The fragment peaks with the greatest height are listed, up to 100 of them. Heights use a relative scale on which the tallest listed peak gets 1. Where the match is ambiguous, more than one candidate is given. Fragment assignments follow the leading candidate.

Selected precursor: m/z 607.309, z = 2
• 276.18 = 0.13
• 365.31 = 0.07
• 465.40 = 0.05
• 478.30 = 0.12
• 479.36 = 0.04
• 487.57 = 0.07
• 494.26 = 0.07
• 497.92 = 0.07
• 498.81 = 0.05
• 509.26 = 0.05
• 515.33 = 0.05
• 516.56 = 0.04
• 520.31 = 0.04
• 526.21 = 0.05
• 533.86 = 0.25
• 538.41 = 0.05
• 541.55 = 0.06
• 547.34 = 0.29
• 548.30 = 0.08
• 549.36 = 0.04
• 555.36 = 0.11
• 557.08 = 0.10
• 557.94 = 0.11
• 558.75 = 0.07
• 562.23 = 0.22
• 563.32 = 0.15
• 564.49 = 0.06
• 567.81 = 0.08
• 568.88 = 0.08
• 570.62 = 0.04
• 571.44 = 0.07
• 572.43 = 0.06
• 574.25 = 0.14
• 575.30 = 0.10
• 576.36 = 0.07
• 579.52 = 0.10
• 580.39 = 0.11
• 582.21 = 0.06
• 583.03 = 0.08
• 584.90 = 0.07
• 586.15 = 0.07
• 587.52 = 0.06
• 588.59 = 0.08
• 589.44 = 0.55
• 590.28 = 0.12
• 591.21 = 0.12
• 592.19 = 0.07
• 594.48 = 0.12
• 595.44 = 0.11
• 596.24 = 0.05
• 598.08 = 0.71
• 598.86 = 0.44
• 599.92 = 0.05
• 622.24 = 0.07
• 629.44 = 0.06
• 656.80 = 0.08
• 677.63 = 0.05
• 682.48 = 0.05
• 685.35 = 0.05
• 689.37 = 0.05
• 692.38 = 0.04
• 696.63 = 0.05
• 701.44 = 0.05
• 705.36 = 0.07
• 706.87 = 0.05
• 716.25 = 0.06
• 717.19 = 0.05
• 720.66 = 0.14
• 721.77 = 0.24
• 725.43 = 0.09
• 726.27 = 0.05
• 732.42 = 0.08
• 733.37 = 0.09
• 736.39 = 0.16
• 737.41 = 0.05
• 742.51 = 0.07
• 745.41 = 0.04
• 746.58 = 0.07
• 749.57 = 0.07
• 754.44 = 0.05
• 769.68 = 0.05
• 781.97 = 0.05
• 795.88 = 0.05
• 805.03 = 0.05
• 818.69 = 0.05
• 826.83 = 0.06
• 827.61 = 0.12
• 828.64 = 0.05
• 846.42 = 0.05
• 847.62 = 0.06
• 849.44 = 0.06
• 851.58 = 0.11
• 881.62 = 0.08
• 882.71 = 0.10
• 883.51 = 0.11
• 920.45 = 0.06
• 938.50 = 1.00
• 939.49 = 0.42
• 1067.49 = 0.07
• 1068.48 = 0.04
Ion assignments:
276.18,b2+
365.31,y3+
478.30,b4+
479.36,b4+ M+1
494.26,y4+
533.86,y9++
598.08,prec-H2O++
736.39,y6+
737.41,y6+ M+1
849.44,b7+
851.58,y7+
920.45,y8-H2O+
938.50,y8+
939.49,y8+ M+1
1067.49,b9+
1068.48,b9+ M+1
First choice: FKSDELEFAK (very strong)
Modifications: none | Calculated monoisotopic mass: 1212.6027 Da | Explained intensity: 31% | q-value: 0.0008 | From protein: Frizzled-6 (FZD6, O60353) | Residues: 190-199 | Taxon: Homo sapiens | Neutral mass: 1212.603 Da | Cleavage: one end was not made by the enzyme | Order not shown by the fragments: E5-L6, F8-A9

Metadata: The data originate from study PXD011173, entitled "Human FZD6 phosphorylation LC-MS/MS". Species sampled: Homo sapiens. Recorded for this sample: strain: HEK293; material: cells; genotype: overexpression of FZD6-GFP; treatment: WNT-3A conditioned medium; time: 30 min; medium: DMEM with L cell conditioned medium 1:4; extract: anti-GFP pull-down, TiO2 phosphopeptide enrichment. The digesting enzyme was trypsin. Fragment spectra were generated by CID and measured on LTQ Orbitrap Velos. Expect fragment mass errors of up to 0.5 m/z.